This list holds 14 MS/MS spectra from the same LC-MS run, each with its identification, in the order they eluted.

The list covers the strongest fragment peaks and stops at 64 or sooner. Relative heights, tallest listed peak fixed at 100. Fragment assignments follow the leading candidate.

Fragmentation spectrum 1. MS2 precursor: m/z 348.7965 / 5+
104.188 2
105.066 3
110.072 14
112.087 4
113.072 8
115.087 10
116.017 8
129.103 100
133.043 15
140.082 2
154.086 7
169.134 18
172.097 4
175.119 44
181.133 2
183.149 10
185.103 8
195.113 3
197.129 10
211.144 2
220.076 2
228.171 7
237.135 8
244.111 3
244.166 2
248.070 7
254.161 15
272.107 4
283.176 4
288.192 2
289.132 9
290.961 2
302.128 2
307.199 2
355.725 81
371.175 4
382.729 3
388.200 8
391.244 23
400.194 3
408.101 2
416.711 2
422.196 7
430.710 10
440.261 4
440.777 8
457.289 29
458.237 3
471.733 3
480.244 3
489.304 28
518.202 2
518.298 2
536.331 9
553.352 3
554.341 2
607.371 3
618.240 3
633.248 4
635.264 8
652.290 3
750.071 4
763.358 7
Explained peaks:
| m/z | ion |
|---|---|
| 175.12 | y(1) +R |
| 457.29 | y(4) +PGK |
| 307.20 | y(5)++ +R |
| 355.73 | y(6)++ +P |
| 391.24 | y(7)++ +A |
| 440.78 | y(8)++ +V |
| 489.30 | y(9)++ +P |
| 553.35 | y(10)++ +K |
| 228.17 | b(2) +KV |
| 388.20 | b(3) +C[Carbamidomethyl] |
| 635.26 | b(5) +SC[Carbamidomethyl] |
| 763.36 | b(6) +K |
| 430.71 | b(7)++ +P |
| 480.24 | b(8)++ +V |
| 440.26 | y(4)-NH3 |
| 382.73 | y(7)-NH3++ |
| 211.14 | b(2)-NH3 |
| 371.18 | b(3)-NH3 |
| 618.24 | b(5)-NH3 |
| 422.20 | b(7)-NH3++ |
| 471.73 | b(8)-NH3++ |
| 169.13 | internal PV-CO |
| 197.13 | internal PV |
| 220.08 | internal C[Carbamidomethyl]S-CO |
| 248.07 | internal C[Carbamidomethyl]S |
| 254.16 | internal PR |
| 283.18 | internal PGK |
| 289.13 | internal C[Carbamidomethyl]K |
| 408.10 | internal C[Carbamidomethyl]SC[Carbamidomethyl] |
| 536.33 | internal PRPGK |
| 112.09 | immonium R-NH3 |
| 133.04 | immonium C(cam) |
Leading candidate: KVC[Carbamidomethyl]SC[Carbamidomethyl]KPVAPRPGKR
Conf.: almost certain, 99%
Other contenders: none

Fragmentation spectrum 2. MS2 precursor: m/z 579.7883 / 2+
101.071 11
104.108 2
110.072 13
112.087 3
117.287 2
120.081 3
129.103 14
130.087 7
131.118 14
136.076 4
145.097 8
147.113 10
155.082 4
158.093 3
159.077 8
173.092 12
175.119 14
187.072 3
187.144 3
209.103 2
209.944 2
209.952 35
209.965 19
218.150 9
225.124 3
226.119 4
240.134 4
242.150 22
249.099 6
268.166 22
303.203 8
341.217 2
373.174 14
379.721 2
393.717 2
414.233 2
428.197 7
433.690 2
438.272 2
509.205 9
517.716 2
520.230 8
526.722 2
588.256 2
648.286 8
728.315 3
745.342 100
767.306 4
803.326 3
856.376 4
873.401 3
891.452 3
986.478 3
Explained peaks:
| m/z | ion |
|---|---|
| 175.12 | y(1) +R |
| 520.23 | y(4) +GQC[Carbamidomethyl] |
| 648.29 | y(6) +GA |
| 745.34 | y(7) +P |
| 373.17 | y(7)++ |
| 873.40 | y(8) +Q |
| 986.48 | y(9) +L |
| 173.09 | b(2) +AT |
| 414.23 | b(4) +LQ |
| 158.09 | y(1)-NH3 |
| 728.32 | y(7)-NH3 |
| 856.38 | y(8)-NH3 |
| 155.08 | b(2)-H2O |
| 268.17 | b(3)-H2O |
| 145.10 | a(2) |
| 226.12 | internal QP |
| 242.15 | internal LQ |
| 101.07 | immonium Q |
| 112.09 | immonium R-NH3 |
Leading candidate: ATLQPGAGQC[Carbamidomethyl]R
Conf.: almost certain, 99%
Other contenders: none

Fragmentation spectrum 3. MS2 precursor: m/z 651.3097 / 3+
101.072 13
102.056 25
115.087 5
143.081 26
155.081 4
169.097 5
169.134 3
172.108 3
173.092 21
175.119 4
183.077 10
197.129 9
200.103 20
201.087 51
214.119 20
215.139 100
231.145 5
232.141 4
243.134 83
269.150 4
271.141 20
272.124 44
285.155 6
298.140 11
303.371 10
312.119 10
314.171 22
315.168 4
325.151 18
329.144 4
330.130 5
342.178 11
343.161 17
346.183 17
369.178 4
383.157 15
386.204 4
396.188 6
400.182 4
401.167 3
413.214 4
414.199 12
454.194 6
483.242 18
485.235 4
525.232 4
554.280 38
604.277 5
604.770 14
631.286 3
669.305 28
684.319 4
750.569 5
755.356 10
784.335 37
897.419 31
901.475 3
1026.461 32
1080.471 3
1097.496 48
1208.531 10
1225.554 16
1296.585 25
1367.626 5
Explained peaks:
| m/z | ion |
|---|---|
| 175.12 | y(1) +R |
| 232.14 | y(2) +G |
| 346.18 | y(3) +N |
| 483.24 | y(4) +H |
| 554.28 | y(5) +A |
| 669.31 | y(6) +D |
| 784.34 | y(7) +D |
| 897.42 | y(8) +I |
| 1026.46 | y(9) +E |
| 1097.50 | y(10) +A |
| 1225.55 | y(11) +Q |
| 1296.59 | y(12) +A |
| 1367.63 | y(13) +A |
| 684.32 | y(13)++ |
| 755.36 | y(15)++ +AA |
| 243.13 | b(2) +LE |
| 314.17 | b(3) +A |
| 1080.47 | y(10)-NH3 |
| 1208.53 | y(11)-NH3 |
| 604.28 | y(11)-H2O++ |
| 604.77 | y(11)-NH3++ |
| 215.14 | a(2) |
| 115.09 | internal AA-CO |
| 143.08 | internal AA |
| 172.11 | internal AQ-CO |
| 173.09 | internal EA-CO |
| 183.08 | internal EA-H2O |
| 200.10 | internal AQ |
| 201.09 | internal EA |
| 214.12 | internal AAA |
| 271.14 | internal AAQ |
| 272.12 | internal AEA |
| 285.16 | internal AAAA |
| 312.12 | internal EAE-H2O |
| 329.14 | internal QAE |
| 330.13 | internal EAE |
| 342.18 | internal AAAQ |
| 343.16 | internal AEAA |
| 400.18 | internal AQAE |
| 401.17 | internal EAEA |
| 101.07 | immonium Q |
| 102.06 | immonium E |
Leading candidate: LEAEAAAAQAEIDDAHNGR
Conf.: almost certain, 99%
Other contenders: none

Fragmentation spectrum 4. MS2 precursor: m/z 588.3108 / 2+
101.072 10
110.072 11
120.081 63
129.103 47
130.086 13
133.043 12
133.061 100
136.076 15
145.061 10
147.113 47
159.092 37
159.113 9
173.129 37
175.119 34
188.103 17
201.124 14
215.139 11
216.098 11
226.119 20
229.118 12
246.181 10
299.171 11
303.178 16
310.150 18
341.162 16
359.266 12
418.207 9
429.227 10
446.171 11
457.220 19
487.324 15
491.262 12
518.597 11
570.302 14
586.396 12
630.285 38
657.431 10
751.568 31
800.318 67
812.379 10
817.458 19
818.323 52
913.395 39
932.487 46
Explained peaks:
| m/z | ion |
|---|---|
| 147.11 | y(1) +K |
| 246.18 | y(2) +V |
| 359.27 | y(3) +I |
| 487.32 | y(4) +Q |
| 586.40 | y(5) +V |
| 657.43 | y(6) +A |
| 817.46 | y(7) +C[Carbamidomethyl] |
| 932.49 | y(8) +D |
| 145.06 | b(2) +GS |
| 129.10 | y(1)-H2O |
| 130.09 | y(1)-NH3 |
| 226.12 | b(3)-H2O |
| 800.32 | b(8)-NH3 |
| 299.17 | internal AVQ |
| 446.17 | internal VDC[Carbamidomethyl]A |
| 101.07 | immonium Q |
| 133.04 | immonium C(cam) |
Leading candidate: GSVDC[Carbamidomethyl]AVQIVK
Conf.: almost certain, 99%
Other contenders: none

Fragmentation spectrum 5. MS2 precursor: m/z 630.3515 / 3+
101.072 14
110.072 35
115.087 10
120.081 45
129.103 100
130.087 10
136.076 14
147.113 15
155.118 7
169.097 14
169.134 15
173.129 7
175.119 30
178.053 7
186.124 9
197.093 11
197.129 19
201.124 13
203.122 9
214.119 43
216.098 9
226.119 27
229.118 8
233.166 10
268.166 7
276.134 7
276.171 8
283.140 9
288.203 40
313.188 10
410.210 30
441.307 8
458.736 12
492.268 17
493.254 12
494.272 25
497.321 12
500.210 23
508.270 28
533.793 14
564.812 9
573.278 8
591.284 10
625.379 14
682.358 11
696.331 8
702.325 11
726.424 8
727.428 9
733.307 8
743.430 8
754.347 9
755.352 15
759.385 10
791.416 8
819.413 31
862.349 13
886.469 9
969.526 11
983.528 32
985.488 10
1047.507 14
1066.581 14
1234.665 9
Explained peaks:
| m/z | ion |
|---|---|
| 147.11 | y(1) +K |
| 743.43 | y(7) |
| 969.53 | y(9) +PE |
| 1066.58 | y(10) +P |
| 533.79 | y(10)++ |
| 1234.67 | y(12) +PA |
| 214.12 | b(2) +VN |
| 313.19 | b(3) +V |
| 129.10 | y(1)-H2O |
| 130.09 | y(1)-NH3 |
| 197.09 | b(2)-NH3 |
| 564.81 | b(11)-H2O++ |
| 186.12 | a(2) |
Leading candidate: VNVVDKPAPPEGPLEVTK
Conf.: highly likely, 90%
Other contenders: none

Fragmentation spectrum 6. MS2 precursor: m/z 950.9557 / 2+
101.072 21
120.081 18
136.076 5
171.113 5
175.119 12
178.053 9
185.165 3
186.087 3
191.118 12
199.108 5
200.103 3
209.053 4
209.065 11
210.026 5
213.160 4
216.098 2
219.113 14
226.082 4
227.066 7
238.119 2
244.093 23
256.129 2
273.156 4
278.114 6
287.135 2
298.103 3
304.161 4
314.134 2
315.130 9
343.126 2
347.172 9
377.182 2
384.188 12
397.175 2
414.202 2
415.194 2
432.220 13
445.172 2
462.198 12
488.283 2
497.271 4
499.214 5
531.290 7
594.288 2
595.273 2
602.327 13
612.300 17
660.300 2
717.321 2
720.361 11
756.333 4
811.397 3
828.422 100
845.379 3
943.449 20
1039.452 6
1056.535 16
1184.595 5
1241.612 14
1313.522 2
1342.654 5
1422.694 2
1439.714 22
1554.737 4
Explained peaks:
| m/z | ion |
|---|---|
| 175.12 | y(1) +R |
| 304.16 | y(2) +E |
| 432.22 | y(3) +Q |
| 531.29 | y(4) +V |
| 602.33 | y(5) +A |
| 828.42 | y(7) +PE |
| 943.45 | y(8) +D |
| 1056.54 | y(9) +L |
| 1184.60 | y(10) +Q |
| 1241.61 | y(11) +G |
| 1342.65 | y(12) +T |
| 1439.71 | y(13) +P |
| 720.36 | y(13)++ |
| 1554.74 | y(14) +D |
| 219.11 | b(2) +FA |
| 347.17 | b(3) +Q |
| 462.20 | b(4) +D |
| 660.30 | b(6) +PT |
| 717.32 | b(7) +G |
| 845.38 | b(8) +Q |
| 287.14 | y(2)-NH3 |
| 415.19 | y(3)-NH3 |
| 811.40 | y(7)-NH3 |
| 612.30 | y(11)-H2O++ |
| 1422.69 | y(13)-NH3 |
| 445.17 | b(4)-NH3 |
| 191.12 | a(2) |
| 171.11 | internal AV |
| 186.09 | internal GQ |
| 199.11 | internal PT |
| 200.10 | internal AQ |
| 216.10 | internal QD-CO |
| 238.12 | internal PTG-H2O |
| 244.09 | internal QD |
| 256.13 | internal PTG |
| 314.13 | internal DPT |
| 315.13 | internal AQD |
| 384.19 | internal PTGQ |
| 497.27 | internal PTGQL |
| 101.07 | immonium Q |
| 120.08 | immonium F |
Leading candidate: FAQDPTGQLDPEAVQER
Conf.: almost certain, 99%
Other contenders: none

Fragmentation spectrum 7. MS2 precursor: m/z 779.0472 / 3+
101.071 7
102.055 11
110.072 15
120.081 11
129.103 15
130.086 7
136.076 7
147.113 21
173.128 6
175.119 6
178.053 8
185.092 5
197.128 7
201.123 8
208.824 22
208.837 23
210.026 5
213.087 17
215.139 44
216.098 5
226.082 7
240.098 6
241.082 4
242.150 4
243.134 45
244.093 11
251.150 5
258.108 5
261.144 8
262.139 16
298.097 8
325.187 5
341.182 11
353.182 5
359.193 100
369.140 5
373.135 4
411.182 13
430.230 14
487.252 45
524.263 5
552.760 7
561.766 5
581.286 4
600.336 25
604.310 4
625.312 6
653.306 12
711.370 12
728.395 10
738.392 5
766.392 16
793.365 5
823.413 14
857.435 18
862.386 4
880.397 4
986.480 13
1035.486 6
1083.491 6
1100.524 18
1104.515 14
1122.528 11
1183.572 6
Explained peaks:
| m/z | ion |
|---|---|
| 147.11 | y(1) +K |
| 262.14 | y(2) +D |
| 359.19 | y(3) +P |
| 430.23 | y(4) +A |
| 487.25 | y(5) +G |
| 600.34 | y(6) +L |
| 728.40 | y(7) +Q |
| 857.44 | y(8) +E |
| 986.48 | y(9) +E |
| 1100.52 | y(10) +N |
| 243.13 | b(2) +LE |
| 653.31 | b(5) +IC[Carbamidomethyl]H |
| 766.39 | b(6) +L |
| 823.41 | b(7) +G |
| 1035.49 | b(9) +PD |
| 1122.53 | b(10) +S |
| 561.77 | b(10)++ |
| 129.10 | y(1)-H2O |
| 130.09 | y(1)-NH3 |
| 341.18 | y(3)-H2O |
| 711.37 | y(7)-NH3 |
| 1083.49 | y(10)-NH3 |
| 1104.52 | b(10)-H2O |
| 552.76 | b(10)-H2O++ |
| 215.14 | a(2) |
| 625.31 | a(5) |
| 738.39 | a(6) |
| 173.13 | internal SL-CO |
| 185.09 | internal PD-CO |
| 201.12 | internal SL |
| 213.09 | internal PD |
| 216.10 | internal NE-CO |
| 226.08 | internal NE-H2O |
| 240.10 | internal EQ-H2O |
| 242.15 | internal QL |
| 244.09 | internal NE |
| 251.15 | internal HL |
| 258.11 | internal EQ |
| 298.10 | internal C[Carbamidomethyl]H |
| 373.14 | internal NEE |
| 411.18 | internal IC[Carbamidomethyl]H |
| 524.26 | internal IC[Carbamidomethyl]HL |
| 101.07 | immonium Q |
| 102.06 | immonium E |
| 110.07 | immonium H |
Leading candidate: LEIC[Carbamidomethyl]HLGPDSLNEEQLGAPDK
Conf.: almost certain, 99%
Other contenders: none

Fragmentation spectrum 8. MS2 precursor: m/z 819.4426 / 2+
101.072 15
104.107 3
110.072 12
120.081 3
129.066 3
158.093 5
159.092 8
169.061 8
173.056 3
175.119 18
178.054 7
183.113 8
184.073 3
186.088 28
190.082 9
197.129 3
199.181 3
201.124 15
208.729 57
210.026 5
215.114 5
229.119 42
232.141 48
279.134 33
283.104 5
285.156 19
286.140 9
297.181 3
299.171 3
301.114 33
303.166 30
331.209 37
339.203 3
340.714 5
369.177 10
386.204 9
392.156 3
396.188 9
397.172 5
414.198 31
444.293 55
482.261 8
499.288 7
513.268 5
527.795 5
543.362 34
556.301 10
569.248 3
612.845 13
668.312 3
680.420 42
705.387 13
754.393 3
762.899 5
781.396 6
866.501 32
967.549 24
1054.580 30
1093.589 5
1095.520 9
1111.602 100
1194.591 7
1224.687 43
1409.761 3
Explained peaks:
| m/z | ion |
|---|---|
| 175.12 | y(1) +R |
| 232.14 | y(2) +G |
| 331.21 | y(3) +V |
| 444.29 | y(4) +I |
| 543.36 | y(5) +V |
| 680.42 | y(6) +H |
| 866.50 | y(7) +W |
| 967.55 | y(8) +T |
| 1054.58 | y(9) +S |
| 527.80 | y(9)++ |
| 1111.60 | y(10) +G |
| 556.30 | y(10)++ |
| 1224.69 | y(11) +L |
| 612.85 | y(11)++ |
| 1409.76 | y(13) +GQ |
| 705.39 | y(13)++ |
| 762.90 | y(14)++ +D |
| 229.12 | b(2) +LD |
| 286.14 | b(3) +G |
| 414.20 | b(4) +Q |
| 1095.52 | b(10) |
| 1194.59 | b(11) +V |
| 158.09 | y(1)-NH3 |
| 215.11 | y(2)-NH3 |
| 1093.59 | y(10)-H2O |
| 754.39 | y(14)-NH3++ |
| 396.19 | b(4)-H2O |
| 397.17 | b(4)-NH3 |
| 201.12 | a(2) |
| 386.20 | a(4) |
| 173.06 | internal DG |
| 186.09 | internal GQ |
| 299.17 | internal GQL |
| 301.11 | internal DGQ |
| 101.07 | immonium Q |
| 110.07 | immonium H |
| 159.09 | immonium W |
Leading candidate: LDGQLGSTWHVIVGR
Conf.: almost certain, 99%
Other contenders: none

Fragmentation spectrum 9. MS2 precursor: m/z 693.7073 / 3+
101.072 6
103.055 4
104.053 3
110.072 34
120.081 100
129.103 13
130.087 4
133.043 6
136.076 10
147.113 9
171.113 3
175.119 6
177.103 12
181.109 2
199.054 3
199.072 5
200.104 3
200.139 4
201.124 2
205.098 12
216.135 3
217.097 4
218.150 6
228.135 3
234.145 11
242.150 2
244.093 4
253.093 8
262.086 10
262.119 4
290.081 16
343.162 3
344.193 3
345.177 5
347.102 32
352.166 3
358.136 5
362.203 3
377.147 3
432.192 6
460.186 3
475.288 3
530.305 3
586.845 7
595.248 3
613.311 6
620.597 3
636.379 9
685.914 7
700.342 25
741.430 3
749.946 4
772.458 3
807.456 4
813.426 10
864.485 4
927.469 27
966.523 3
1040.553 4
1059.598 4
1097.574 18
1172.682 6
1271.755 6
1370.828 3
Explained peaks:
| m/z | ion |
|---|---|
| 147.11 | y(1) +K |
| 234.15 | y(2) +S |
| 362.20 | y(3) +Q |
| 475.29 | y(4) +L |
| 772.46 | y(7) +PTV |
| 1059.60 | y(9) +MR |
| 530.31 | y(9)++ |
| 1172.68 | y(10) +I |
| 586.85 | y(10)++ |
| 1271.76 | y(11) +V |
| 636.38 | y(11)++ |
| 1370.83 | y(12) +V |
| 685.91 | y(12)++ |
| 749.95 | y(13)++ +Q |
| 807.46 | y(14)++ +D |
| 864.49 | y(15)++ +N |
| 966.52 | y(17)++ +GF |
| 205.10 | b(2) +FG |
| 352.17 | b(3) +F |
| 129.10 | y(1)-H2O |
| 130.09 | y(1)-NH3 |
| 216.14 | y(2)-H2O |
| 344.19 | y(3)-H2O |
| 345.18 | y(3)-NH3 |
| 741.43 | y(13)-NH3++ |
| 177.10 | a(2) |
| 200.14 | internal QV-CO |
| 201.12 | internal TV |
| 228.14 | internal QV |
| 242.15 | internal LQ |
| 244.09 | internal DQ |
| 262.12 | internal FN |
| 343.16 | internal DQV |
| 358.14 | internal NDQ |
| 377.15 | internal FND |
| 101.07 | immonium Q |
| 104.05 | immonium M |
| 120.08 | immonium F |
Leading candidate: FGFNDQVVIMRPTVLQSK
Conf.: almost certain, 99%
Other contenders: none

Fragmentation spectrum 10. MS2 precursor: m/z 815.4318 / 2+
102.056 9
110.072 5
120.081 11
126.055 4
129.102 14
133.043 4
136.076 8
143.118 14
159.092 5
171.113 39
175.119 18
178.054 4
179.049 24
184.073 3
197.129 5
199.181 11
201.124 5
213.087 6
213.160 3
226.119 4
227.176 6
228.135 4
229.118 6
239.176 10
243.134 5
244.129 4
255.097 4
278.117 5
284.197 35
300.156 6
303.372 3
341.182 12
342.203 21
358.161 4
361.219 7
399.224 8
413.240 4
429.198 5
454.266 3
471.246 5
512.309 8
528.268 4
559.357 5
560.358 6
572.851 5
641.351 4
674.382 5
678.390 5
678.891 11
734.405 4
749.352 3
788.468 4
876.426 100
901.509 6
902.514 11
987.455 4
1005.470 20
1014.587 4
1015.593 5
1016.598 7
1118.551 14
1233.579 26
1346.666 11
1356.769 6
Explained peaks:
| m/z | ion |
|---|---|
| 175.12 | y(1) +R |
| 361.22 | y(3) +SV |
| 876.43 | y(8) |
| 1005.47 | y(9) +E |
| 1118.55 | y(10) +L |
| 1233.58 | y(11) +D |
| 1346.67 | y(12) +I |
| 171.11 | b(2) +AV |
| 284.20 | b(3) +L |
| 512.31 | b(5) +ID |
| 987.46 | y(9)-H2O |
| 143.12 | a(2) |
| 199.18 | internal LI-CO |
| 201.12 | internal ID-CO |
| 213.16 | internal VL |
| 227.18 | internal LI |
| 229.12 | internal ID |
| 243.13 | internal LE |
| 342.20 | internal LID |
| 358.16 | internal DLE |
| 471.25 | internal IDLE |
| 102.06 | immonium E |
Leading candidate: AVLIDLEPGTMESVR
Conf.: almost certain, 99%
Other contenders: none

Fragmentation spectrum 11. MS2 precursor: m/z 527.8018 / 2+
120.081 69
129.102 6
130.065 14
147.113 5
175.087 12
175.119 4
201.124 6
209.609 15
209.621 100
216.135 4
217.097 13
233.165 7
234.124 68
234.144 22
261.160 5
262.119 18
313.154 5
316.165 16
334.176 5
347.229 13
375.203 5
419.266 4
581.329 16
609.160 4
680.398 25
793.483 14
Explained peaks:
| m/z | ion |
|---|---|
| 147.11 | y(1) +K |
| 234.14 | y(2) +S |
| 347.23 | y(3) +I |
| 581.33 | y(5) +SF |
| 680.40 | y(6) +V |
| 793.48 | y(7) +I |
| 262.12 | b(2) +NF |
| 375.20 | b(3) +I |
| 129.10 | y(1)-H2O |
| 216.14 | y(2)-H2O |
| 234.12 | a(2) |
| 201.12 | internal IS |
| 233.17 | internal FI-CO |
| 261.16 | internal FI |
| 316.17 | internal VSF-H2O |
| 334.18 | internal VSF |
| 120.08 | immonium F |
Leading candidate: NFIVSFISK
Conf.: almost certain, 99%
Other contenders: none

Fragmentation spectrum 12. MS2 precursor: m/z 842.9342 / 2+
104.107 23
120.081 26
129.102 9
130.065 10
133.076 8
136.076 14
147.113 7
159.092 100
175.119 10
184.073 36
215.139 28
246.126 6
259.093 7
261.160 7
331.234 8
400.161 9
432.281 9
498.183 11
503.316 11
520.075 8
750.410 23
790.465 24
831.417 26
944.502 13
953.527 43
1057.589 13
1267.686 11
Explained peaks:
| m/z | ion |
|---|---|
| 147.11 | y(1) +K |
| 331.23 | y(3) +AL |
| 432.28 | y(4) +T |
| 503.32 | y(5) +A |
| 790.47 | y(8) +SSI |
| 953.53 | y(9) +Y |
| 1267.69 | y(12) +SNI |
| 129.10 | y(1)-H2O |
| 400.16 | b(4)-H2O |
| 136.08 | immonium Y |
| 159.09 | immonium W |
Leading candidate: SSWGSNIYSSIATALK
Conf.: highly likely, 90%
Other contenders: none

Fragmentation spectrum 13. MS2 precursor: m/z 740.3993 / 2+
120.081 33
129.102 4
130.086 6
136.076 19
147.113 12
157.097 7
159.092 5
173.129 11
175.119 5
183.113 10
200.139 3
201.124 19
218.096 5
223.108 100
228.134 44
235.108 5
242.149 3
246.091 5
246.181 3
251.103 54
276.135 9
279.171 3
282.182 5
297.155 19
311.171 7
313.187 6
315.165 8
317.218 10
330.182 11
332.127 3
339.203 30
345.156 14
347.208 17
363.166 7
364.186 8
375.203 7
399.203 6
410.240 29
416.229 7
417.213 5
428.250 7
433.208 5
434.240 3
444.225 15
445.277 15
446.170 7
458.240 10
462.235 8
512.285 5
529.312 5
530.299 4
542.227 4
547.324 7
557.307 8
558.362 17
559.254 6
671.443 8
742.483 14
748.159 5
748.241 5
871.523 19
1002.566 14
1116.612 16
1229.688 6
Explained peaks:
| m/z | ion |
|---|---|
| 147.11 | y(1) +K |
| 246.18 | y(2) +V |
| 317.22 | y(3) +A |
| 445.28 | y(4) +Q |
| 558.36 | y(5) +L |
| 671.44 | y(6) +I |
| 742.48 | y(7) +A |
| 871.52 | y(8) +E |
| 1002.57 | y(9) +M |
| 1116.61 | y(10) +N |
| 1229.69 | y(11) +L |
| 251.10 | b(2) +SY |
| 364.19 | b(3) +L |
| 129.10 | y(1)-H2O |
| 130.09 | y(1)-NH3 |
| 428.25 | y(4)-NH3 |
| 223.11 | a(2) |
| 200.14 | internal LN-CO |
| 218.10 | internal NM-CO |
| 228.13 | internal LN |
| 242.15 | internal LQ |
| 246.09 | internal NM |
| 313.19 | internal LQA |
| 332.13 | internal MEA |
| 446.17 | internal NMEA |
| 136.08 | immonium Y |
Leading candidate: SYLNMEAILQAVK
Conf.: almost certain, 99%
Other contenders: none

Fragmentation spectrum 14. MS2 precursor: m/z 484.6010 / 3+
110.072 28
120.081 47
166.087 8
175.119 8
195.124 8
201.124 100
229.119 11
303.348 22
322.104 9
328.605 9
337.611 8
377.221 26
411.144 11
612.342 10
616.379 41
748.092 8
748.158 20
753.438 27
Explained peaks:
| m/z | ion |
|---|---|
| 175.12 | y(1) +R |
| 616.38 | y(6) |
| 753.44 | y(7) +H |
| 377.22 | y(7)++ |
| 612.34 | y(11)++ |
| 229.12 | b(2) +DL |
| 201.12 | a(2) |
| 110.07 | immonium H |
Leading candidate: DLEDLLHGLGTLR
Conf.: highly likely, 90%
Other contenders: none

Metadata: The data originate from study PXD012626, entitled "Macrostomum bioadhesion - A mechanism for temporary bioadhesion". The sample analysed here came from Macrostomum lignano. Sample conditions: strain: DV1; material: tail tissue; extract: deglycosylated. Proteolysis was carried out with trypsin. Instrument: Q Exactive (fragmentation by HCD).